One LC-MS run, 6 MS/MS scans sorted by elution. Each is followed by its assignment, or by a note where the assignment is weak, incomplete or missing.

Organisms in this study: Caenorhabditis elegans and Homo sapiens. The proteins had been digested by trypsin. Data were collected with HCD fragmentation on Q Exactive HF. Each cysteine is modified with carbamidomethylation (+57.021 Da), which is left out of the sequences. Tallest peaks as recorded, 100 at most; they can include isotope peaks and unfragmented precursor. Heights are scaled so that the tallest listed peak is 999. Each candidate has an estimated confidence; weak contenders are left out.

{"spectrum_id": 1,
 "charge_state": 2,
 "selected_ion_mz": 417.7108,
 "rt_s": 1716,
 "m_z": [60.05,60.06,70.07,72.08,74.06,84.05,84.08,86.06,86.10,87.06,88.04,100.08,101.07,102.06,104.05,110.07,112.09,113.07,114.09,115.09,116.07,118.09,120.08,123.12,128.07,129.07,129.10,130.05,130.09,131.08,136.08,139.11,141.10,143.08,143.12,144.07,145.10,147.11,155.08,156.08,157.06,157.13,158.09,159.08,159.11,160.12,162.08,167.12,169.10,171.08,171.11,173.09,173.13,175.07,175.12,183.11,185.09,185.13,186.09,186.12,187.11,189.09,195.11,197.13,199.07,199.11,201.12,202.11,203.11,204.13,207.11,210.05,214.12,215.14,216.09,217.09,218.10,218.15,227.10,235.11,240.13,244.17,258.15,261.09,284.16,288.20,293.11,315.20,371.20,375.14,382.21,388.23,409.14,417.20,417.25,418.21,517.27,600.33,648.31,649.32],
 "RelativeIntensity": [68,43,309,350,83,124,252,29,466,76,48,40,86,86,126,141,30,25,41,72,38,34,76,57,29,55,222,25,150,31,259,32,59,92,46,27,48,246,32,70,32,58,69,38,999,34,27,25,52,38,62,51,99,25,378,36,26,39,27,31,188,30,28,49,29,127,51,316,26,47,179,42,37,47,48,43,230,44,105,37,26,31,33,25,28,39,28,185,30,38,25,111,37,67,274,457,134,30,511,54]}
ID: SVMENVR
Probability correct: 55%
Peak assignments: 175.12 (y1), 388.23 (y3), 517.27 (y4), 648.31 (y5), 187.11 (b2), 158.09 (y1-NH3), 371.20 (y3-NH3), 169.10 (b2-H2O), 60.05 (a1), 159.11 (a2), 375.14 (MEN internal), 72.08 (immonium V), 84.05 (immonium E-H2O), 87.06 (immonium N), 102.06 (immonium E), 104.05 (immonium M), 112.09 (immonium R-NH3), 160.12 (a2 iso1), 649.32 (y5 iso1)

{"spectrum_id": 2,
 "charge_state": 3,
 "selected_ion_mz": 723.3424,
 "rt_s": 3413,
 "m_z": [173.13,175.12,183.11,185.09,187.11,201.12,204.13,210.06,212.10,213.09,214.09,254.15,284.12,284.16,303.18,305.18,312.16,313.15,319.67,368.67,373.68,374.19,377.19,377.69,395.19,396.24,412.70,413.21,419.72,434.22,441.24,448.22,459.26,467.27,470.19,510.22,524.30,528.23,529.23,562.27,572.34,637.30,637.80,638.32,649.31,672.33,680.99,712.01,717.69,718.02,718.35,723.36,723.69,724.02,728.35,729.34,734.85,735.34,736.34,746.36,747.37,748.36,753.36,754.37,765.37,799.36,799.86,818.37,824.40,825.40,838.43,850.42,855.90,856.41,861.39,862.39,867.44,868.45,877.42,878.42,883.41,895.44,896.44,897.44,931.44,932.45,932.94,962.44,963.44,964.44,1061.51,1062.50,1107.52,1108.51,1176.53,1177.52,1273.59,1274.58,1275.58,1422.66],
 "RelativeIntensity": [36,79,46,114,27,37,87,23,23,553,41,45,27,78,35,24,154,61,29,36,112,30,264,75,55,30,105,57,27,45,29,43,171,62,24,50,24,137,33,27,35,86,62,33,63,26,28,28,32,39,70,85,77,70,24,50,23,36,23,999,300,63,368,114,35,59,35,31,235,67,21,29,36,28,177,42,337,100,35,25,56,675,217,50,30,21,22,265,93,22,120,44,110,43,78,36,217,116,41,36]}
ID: RPAAAGNDAAPDVTDPSQMQR
Probability correct: 99%
Peak assignments: 175.12 (y1), 303.18 (y2), 434.22 (y3), 562.27 (y4), 649.31 (y5), 746.36 (y6), 373.68 (y6(2+)), 861.39 (y7), 962.44 (y8), 1061.51 (y9), 1176.53 (y10), 1273.59 (y11), 637.30 (y11(2+)), 396.24 (b4), 467.27 (b5), 524.30 (b6), 319.67 (b7(2+)), 753.36 (b8), 377.19 (b8(2+)), 824.40 (b9), 412.70 (b9(2+)), 895.44 (b10), 448.22 (b10(2+)), 1107.52 (b12), 1422.66 (b15), 728.35 (y6-H2O), 729.34 (y6-NH3), 368.67 (b8-NH3(2+)), 877.42 (b10-H2O), 867.44 (a10), 173.13 (VT-CO internal), 183.11 (VT-H2O internal), 185.09 (PS internal), 201.12 (VT internal), 213.09 (PD internal), 284.12 (APD internal), 312.16 (PDV internal), 313.15 (PSQ internal), 413.21 (PDVT internal), 528.23 (PDVTD internal), 214.09 (PD internal iso1), 374.19 (y6(2+) iso1), 377.69 (b8(2+) iso1), 529.23 (PDVTD internal iso1), 637.80 (y11(2+) iso1), 747.37 (y6 iso1), 748.36 (y6 iso2), 754.37 (b8 iso1), 825.40 (b9 iso1), 862.39 (y7 iso1), 868.45 (a10 iso1), 878.42 (b10-H2O iso1), 896.44 (b10 iso1), 897.44 (b10 iso2), 963.44 (y8 iso1), 964.44 (y8 iso2), 1062.50 (y9 iso1), 1108.51 (b12 iso1), 1274.58 (y11 iso1), 1275.58 (y11 iso2)

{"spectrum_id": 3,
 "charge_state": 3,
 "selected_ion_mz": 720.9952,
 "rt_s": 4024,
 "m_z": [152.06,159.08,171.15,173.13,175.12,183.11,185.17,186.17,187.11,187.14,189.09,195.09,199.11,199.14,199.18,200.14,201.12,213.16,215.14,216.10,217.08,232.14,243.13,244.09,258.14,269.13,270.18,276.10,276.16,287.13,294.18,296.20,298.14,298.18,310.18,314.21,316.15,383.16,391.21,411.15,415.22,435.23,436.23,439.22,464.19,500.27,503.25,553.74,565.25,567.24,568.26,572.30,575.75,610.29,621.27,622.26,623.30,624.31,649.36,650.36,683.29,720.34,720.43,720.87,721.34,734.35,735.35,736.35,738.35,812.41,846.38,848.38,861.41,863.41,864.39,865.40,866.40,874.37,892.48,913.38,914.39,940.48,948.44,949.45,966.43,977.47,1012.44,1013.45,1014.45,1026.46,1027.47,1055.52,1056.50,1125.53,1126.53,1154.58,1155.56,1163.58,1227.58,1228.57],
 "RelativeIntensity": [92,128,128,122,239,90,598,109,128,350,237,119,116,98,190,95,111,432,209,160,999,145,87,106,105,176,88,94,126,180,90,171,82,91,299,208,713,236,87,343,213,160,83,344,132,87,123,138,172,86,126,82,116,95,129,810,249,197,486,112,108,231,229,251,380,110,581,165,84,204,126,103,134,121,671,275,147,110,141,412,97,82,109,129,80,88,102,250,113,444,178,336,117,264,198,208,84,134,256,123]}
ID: not identified

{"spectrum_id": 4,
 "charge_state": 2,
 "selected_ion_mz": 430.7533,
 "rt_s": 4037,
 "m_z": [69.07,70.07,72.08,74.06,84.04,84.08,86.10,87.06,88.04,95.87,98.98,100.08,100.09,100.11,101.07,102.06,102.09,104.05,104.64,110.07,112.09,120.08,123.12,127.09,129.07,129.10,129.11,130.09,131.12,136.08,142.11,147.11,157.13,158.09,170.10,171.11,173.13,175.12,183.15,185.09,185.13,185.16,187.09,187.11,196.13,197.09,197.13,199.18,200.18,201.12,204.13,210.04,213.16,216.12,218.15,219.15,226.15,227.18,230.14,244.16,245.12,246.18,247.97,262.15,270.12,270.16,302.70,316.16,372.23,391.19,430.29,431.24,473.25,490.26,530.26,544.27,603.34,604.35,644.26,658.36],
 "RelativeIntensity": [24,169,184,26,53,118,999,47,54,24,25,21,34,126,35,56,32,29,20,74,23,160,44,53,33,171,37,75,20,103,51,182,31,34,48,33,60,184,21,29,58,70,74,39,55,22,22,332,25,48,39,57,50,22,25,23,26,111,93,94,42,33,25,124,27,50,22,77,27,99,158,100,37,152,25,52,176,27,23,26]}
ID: TRLVESR
Probability correct: 85%
Peak assignments: 175.12 (y1), 262.15 (y2), 391.19 (y3), 490.26 (y4), 603.34 (y5), 158.09 (y1-NH3), 245.12 (y2-NH3), 74.06 (a1), 72.08 (immonium V), 84.04 (immonium E-H2O), 86.10 (immonium L/I), 102.06 (immonium E), 112.09 (immonium R-NH3), 129.11 (immonium R)

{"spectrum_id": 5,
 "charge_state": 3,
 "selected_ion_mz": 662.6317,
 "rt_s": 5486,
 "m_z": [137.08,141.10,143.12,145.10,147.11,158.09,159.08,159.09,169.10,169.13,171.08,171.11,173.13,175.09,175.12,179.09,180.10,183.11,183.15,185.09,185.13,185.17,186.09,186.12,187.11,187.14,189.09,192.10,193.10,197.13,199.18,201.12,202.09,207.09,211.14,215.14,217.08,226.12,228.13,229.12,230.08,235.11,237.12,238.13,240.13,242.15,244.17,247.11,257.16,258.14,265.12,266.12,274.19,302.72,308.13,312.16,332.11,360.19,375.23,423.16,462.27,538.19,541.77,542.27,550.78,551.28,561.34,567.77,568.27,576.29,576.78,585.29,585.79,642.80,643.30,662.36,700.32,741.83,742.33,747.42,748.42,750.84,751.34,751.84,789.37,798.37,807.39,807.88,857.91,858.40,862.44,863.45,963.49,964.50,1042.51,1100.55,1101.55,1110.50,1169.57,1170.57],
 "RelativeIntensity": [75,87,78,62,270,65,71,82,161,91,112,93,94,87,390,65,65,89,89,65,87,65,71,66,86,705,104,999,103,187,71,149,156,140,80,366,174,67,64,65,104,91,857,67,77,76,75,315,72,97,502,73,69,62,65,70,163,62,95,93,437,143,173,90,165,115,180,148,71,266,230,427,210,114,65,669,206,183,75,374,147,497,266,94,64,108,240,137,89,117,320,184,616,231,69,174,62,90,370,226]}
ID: unknown

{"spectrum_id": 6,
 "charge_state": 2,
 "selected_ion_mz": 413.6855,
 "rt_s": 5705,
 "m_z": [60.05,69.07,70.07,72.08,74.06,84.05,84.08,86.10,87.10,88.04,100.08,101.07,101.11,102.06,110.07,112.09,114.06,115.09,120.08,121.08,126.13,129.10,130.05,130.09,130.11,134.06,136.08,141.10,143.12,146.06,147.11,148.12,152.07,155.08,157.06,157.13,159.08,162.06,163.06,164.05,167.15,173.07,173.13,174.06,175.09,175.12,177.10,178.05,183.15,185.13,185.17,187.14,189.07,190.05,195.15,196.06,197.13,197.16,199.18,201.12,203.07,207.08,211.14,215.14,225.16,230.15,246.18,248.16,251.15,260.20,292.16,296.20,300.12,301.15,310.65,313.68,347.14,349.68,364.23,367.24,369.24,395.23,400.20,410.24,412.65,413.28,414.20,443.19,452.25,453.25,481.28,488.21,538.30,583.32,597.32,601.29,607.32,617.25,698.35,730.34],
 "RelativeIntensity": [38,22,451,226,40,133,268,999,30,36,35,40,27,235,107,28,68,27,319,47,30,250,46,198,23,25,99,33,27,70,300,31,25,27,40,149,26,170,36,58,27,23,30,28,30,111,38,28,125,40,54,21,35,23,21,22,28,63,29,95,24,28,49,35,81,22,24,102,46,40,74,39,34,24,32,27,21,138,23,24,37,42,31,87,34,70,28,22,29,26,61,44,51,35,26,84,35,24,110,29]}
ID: no peptide assigned